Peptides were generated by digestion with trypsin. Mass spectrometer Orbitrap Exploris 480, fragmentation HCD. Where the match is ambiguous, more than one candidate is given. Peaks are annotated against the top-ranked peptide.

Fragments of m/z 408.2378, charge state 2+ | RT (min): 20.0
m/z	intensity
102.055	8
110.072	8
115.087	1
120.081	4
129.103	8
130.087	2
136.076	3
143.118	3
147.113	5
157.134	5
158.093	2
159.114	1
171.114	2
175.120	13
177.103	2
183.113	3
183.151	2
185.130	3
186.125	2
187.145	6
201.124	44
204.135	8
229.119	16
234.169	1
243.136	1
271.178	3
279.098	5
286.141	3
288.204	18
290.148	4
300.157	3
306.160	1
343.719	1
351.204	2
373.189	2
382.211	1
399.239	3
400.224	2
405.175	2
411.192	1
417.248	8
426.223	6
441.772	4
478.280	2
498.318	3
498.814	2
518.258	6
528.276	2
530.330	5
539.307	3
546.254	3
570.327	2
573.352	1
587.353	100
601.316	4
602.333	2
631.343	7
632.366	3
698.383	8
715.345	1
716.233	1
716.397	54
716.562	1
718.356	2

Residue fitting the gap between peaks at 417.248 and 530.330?
The gap is 113.082, which matches leucine or isoleucine (L/I), residue mass 113.084.

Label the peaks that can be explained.
175.120 = y1; 288.204 = y2; 417.248 = y3; 530.330 = y4; 587.353 = y5; 716.397 = y6; 229.119 = b2; 286.141 = b3; 158.093 = y1-NH3; 271.178 = y2-NH3; 399.239 = y3-H2O; 400.224 = y3-NH3; 570.327 = y5-NH3; 698.383 = y6-H2O; 201.124 = a2; 143.118 = internal GL-CO; 171.114 = internal GL; 243.136 = internal LE; 300.157 = internal EGL; 102.055 = imm E

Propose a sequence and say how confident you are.
VEGLELR
Chance of being right: 99%
Could also be: none close

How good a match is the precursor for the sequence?
The calculated m/z equals 408.2347; accordingly, the error equals +7.6 ppm.